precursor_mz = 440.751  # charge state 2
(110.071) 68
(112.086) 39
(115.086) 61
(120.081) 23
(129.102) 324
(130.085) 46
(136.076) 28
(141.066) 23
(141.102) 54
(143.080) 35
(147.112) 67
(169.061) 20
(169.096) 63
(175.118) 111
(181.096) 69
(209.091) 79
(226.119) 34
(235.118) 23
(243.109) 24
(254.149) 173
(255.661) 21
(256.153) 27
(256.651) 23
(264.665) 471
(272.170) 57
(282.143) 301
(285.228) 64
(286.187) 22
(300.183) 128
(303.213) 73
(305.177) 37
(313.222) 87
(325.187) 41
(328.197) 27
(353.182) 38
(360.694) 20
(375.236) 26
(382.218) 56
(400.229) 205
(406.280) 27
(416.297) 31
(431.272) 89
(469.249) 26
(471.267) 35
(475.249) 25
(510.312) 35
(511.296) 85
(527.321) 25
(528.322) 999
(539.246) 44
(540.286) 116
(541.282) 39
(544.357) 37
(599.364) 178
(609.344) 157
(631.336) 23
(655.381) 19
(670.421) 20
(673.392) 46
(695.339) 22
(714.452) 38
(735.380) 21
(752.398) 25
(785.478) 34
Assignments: 147.112 [y1] | 303.213 [y2] | 431.272 [y3] | 528.322 [y4] | 264.665 [y4 2+] | 599.364 [y5] | 300.183 [y5 2+] | 169.061 [b2] | 282.143 [b3] | 353.182 [b4] | 129.102 [y1-H2O] | 130.085 [y1-NH3] | 286.187 [y2-NH3] | 510.312 [y4-H2O] | 511.296 [y4-NH3] | 256.153 [y4-NH3 2+] | 141.066 [a2] | 254.149 [a3] | 325.187 [a4] | 141.102 [int AP-CO] | 169.096 [int AP] | 226.119 [int PQ] | 382.218 [int PQR] | 112.086 [imm R-NH3]
Ranking:
1. [Glu->pyro-Glu]-EGLAPQRK, probability 75%

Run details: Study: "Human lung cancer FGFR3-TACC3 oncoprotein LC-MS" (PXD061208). The sample material stems from Homo sapiens. Sample details: strain: A549; material: cell lysate immunoprecipitate; extract: anti-FLAG immunoprecipitation. Protein digestion was performed with trypsin. The peptide ions were fragmented by HCD; the mass spectrometer was Orbitrap Exploris 480.